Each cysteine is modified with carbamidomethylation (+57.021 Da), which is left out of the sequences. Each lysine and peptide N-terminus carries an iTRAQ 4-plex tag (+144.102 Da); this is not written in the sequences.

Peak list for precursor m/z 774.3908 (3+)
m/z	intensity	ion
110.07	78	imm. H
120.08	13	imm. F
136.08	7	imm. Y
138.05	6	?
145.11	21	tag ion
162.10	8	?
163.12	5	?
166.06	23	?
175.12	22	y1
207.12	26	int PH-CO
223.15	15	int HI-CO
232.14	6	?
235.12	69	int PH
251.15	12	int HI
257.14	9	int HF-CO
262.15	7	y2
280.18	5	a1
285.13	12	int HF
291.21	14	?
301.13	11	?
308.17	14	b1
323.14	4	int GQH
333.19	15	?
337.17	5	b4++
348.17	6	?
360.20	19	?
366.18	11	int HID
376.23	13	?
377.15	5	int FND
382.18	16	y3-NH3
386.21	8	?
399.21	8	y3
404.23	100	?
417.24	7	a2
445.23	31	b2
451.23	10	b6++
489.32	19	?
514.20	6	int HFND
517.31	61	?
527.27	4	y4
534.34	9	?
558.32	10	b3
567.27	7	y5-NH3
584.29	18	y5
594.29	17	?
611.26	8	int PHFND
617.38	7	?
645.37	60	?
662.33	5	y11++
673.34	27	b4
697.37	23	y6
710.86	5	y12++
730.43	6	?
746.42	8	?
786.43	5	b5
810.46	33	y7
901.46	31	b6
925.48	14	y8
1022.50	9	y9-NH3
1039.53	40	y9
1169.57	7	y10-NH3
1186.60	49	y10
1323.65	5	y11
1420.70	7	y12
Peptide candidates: {"YHIDLDPHFNDILGQHSR": 0.99}
Modified residues: only the fixed ones | Calculated mass: 2320.1471 Da | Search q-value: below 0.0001 | Residues whose order the peaks leave open: none

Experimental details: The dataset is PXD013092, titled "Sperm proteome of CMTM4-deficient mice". The sample analysed here came from Mus musculus. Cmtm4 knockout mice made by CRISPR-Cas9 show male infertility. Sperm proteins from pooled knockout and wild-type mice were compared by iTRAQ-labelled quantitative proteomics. Recorded for this sample: material: sperm; itraq mix: Cmtm4 knockout and wild type. Proteins were proteolysed with trypsin. Note that the instrument was Q Exactive.